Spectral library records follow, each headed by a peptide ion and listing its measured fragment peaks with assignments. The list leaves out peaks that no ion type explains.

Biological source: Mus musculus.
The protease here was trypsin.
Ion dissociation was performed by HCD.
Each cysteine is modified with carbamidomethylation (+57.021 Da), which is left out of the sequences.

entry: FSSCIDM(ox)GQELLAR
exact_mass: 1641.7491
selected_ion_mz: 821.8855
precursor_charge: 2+
ms2:
- [120.081, 100.0, "F immonium"]
- [133.043, 29.4, "C(cam) immonium"]
- [175.119, 34.7, "y1"]
- [207.113, 11.5, "a2"]
- [217.098, 22.0, "b2-H2O"]
- [235.108, 23.1, "b2"]
- [246.156, 38.8, "y2"]
- [304.130, 9.6, "b3-H2O"]
- [359.240, 41.6, "y3"]
- [454.176, 7.0, "a4"]
- [464.162, 7.6, "b4-H2O"]
- [472.325, 23.2, "y4"]
- [482.170, 6.1, "b4"]
- [601.367, 30.4, "y5"]
- [729.428, 10.0, "y6"]
- [786.448, 67.8, "y7"]
- [869.483, 28.1, "y8-CH4SO"]
- [933.482, 12.6, "y8"]
- [984.512, 83.4, "y9-CH4SO"]
- [1048.509, 89.5, "y9"]
- [1097.592, 27.3, "y10-CH4SO"]
- [1161.593, 32.2, "y10"]
- [1257.619, 5.8, "y11-CH4SO"]
Match confidence: 99%